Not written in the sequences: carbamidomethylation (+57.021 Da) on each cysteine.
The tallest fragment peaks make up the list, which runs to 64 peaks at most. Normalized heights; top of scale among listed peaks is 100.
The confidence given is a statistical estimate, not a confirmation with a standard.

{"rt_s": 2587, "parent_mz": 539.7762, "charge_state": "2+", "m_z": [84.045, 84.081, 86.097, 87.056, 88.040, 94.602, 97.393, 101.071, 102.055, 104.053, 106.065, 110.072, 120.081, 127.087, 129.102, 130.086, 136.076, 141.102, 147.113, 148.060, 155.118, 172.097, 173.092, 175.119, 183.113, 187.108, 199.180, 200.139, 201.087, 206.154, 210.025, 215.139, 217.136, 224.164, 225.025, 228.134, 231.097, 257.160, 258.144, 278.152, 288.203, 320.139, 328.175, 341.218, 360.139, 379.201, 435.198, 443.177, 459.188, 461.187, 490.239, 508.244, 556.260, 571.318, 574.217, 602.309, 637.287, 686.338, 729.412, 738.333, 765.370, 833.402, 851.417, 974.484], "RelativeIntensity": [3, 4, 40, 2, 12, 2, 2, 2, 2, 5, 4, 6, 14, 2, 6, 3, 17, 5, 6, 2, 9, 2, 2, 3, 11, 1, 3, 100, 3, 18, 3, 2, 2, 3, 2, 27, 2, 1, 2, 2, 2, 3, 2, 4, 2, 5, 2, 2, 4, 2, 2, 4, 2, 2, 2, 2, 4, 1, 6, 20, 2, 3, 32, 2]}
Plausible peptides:
1. NIITEETMK	99%
Molecular formula: C45H79N11O17S | Error: +0.2 ppm | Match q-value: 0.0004 | From protein: Glucose-6-phosphate isomerase (PLOB_00034499, A0ABN8P0V6) | Species: Porites lobata | Residues whose order the peaks leave open: N1-I2
Explained peaks: 200.14 = a2, 86.10 = L/I immonium, 851.42 = y7, 228.13 = b2, 738.33 = y6, 147.11 = y1, 129.10 = y1-H2O, 379.20 = y3, 104.05 = M immonium, 341.22 = b3, 508.24 = y4, 84.08 = K-NH3 immonium, 637.29 = y5, 833.40 = y7-H2O, 130.09 = y1-NH3, 84.05 = E-H2O immonium, 360.14 = int. TEE, 215.14 = int. IT, 461.19 = int. TEET, 278.15 = y2, 87.06 = a1, 102.06 = E immonium, 231.10 = int. TE

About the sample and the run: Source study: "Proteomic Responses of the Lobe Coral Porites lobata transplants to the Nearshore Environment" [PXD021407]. Sampled organism(s): Porites lobata. Enzyme used for proteolysis: trypsin. Tandem mass spectra were obtained on Q Exactive by means of HCD fragmentation.